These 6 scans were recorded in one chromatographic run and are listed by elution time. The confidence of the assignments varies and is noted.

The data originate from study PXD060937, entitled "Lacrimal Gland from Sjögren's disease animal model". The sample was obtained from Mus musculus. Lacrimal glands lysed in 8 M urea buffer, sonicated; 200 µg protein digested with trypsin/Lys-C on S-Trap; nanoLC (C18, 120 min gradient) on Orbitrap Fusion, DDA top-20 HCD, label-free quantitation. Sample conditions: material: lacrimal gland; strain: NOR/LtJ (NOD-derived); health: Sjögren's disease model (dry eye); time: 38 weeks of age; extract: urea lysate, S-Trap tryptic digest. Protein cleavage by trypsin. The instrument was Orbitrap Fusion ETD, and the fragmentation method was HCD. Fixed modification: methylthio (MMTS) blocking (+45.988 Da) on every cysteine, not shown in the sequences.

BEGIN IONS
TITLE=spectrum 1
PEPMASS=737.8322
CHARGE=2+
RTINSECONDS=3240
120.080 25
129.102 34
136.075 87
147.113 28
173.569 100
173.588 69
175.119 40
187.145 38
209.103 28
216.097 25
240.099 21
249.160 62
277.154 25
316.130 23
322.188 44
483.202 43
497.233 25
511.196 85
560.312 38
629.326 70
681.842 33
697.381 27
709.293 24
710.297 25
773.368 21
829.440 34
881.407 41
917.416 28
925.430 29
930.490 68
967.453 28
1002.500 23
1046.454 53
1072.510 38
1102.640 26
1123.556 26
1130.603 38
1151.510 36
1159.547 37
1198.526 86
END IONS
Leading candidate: EWIECAHGIGGTR
Certainty: near certain, 99%
Chemical formula: C62H95N19O19S2
Intensity explained: 15%
Measured neutral mass: 1473.650 Da
Annotation: 175.119 = y1 +R, 560.312 = y6, 697.381 = y7 +H, 917.416 = y9 +CA, 1046.454 = y10 +E, 1159.547 = y11 +I, 316.130 = b2 +EW

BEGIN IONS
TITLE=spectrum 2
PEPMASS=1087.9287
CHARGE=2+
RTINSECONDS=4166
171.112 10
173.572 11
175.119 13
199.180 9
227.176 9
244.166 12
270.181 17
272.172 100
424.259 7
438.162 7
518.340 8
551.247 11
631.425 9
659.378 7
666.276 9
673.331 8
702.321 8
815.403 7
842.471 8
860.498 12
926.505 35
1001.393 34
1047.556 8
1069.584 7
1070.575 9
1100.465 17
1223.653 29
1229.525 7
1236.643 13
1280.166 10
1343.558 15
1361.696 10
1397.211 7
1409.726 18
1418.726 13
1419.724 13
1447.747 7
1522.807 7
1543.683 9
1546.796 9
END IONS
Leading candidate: EDEEESLNEVGYDDIGGCR
Certainty: very likely, 90%
Chemical formula: C86H131N23O39S2
Intensity explained: 21%
Measured neutral mass: 2173.843 Da
Annotation: 175.119 = y1 +R, 438.162 = y4 +GGC, 551.247 = y5 +I, 666.276 = y6 +D, 1001.393 = y9 +GYD, 1100.465 = y10 +V, 1343.558 = y12 +NE, 1543.683 = y14 +SL

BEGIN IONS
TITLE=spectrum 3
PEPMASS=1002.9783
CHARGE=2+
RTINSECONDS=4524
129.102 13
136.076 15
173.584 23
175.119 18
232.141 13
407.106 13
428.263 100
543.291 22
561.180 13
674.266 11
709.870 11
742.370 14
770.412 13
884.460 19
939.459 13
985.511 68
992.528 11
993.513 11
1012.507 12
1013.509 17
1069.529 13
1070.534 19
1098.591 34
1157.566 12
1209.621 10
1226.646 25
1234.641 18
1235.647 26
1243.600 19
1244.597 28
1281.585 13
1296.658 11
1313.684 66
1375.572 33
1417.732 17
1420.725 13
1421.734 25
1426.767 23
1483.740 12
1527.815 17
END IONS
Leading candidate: ACADATLSQITNNIDPVGR
Certainty: near certain, 99%
Chemical formula: C81H137N25O30S2
Intensity explained: 55%
Measured neutral mass: 2003.942 Da
Annotation: 175.119 = y1 +R, 232.141 = y2 +G, 428.263 = y4 +PV, 543.291 = y5 +D, 770.412 = y7 +NI, 884.460 = y8 +N, 985.511 = y9 +T, 1098.591 = y10 +I, 1226.646 = y11 +Q, 1313.684 = y12 +S, 1426.767 = y13 +L, 1527.815 = y14 +T, 407.106 = b4, 1209.621 = y11-NH3, 1296.658 = y12-NH3, 561.180 = b6-H2O, 674.266 = b7-H2O

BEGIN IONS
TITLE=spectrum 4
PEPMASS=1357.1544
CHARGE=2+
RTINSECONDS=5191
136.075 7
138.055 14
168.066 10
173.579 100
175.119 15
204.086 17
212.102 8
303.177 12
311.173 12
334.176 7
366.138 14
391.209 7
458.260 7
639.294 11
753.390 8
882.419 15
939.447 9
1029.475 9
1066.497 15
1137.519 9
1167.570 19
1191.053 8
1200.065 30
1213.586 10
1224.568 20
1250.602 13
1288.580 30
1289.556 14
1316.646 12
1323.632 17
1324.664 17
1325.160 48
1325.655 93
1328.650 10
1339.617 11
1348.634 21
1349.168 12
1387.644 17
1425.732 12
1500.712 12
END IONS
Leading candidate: LTTPTYGDLNHLVSATM(ox)SGVTTCLR
Certainty: very likely, 90%
Chemical formula: C114H189N31O39S3
Intensity explained: 48%
Measured neutral mass: 2712.294 Da
Annotation: 175.119 = y1 +R, 639.294 = y5, 882.419 = y8 +SGV, 1288.580 = y12, 1387.644 = y13 +V, 1500.712 = y14 +L, 1213.586 = b11, 1425.732 = b13 +LV, 1066.497 = y10-CH4SO, 1224.568 = y12-CH4SO, 1323.632 = y13-CH4SO, 1191.053 = y22-NH3++, 1325.160 = precursor-CH4SO++, 1348.634 = precursor-NH3++, 136.075 = immonium Y, 1325.655 = precursor-CH4SO++ isotope

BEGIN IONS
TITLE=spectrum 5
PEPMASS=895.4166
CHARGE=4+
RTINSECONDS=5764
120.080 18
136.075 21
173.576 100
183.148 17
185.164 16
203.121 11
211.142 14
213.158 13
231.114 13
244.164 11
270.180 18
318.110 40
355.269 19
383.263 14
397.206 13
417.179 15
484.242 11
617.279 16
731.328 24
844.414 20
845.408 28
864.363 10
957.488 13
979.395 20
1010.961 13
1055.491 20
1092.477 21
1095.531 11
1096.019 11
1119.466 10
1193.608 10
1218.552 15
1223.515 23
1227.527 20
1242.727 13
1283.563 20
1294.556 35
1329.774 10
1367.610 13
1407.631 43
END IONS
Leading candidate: MGEVPLADSILCDGLTDAFHNYHMGITAENVAK
Certainty: toss-up, 60%
Measured neutral mass: 3577.637 Da
Annotation: 1283.563 = y23++, 318.110 = b3 +MGE, 417.179 = b4 +V, 1367.610 = b25++, 120.080 = immonium F, 136.075 = immonium Y

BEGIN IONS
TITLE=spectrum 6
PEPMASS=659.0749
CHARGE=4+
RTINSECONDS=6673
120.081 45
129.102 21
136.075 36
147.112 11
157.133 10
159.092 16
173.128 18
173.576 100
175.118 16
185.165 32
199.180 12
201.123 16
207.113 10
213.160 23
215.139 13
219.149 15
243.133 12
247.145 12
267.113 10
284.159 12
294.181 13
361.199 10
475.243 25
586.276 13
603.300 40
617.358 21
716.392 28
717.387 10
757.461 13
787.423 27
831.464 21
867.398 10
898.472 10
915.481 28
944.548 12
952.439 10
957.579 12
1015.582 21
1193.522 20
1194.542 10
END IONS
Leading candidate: VLILDEATSALDAQCEQALQNWR
Certainty: very likely, 90%
Chemical formula: C112H181N31O38S2
Intensity explained: 35%
Measured neutral mass: 2632.270 Da
Annotation: 175.118 = y1 +R, 361.199 = y2 +W, 475.243 = y3 +N, 603.300 = y4 +Q, 716.392 = y5 +L, 787.423 = y6 +A, 915.481 = y7 +Q, 1193.522 = y9 +CE, 213.160 = b2 +VL, 586.276 = y4-NH3, 185.165 = a2, 159.092 = immonium W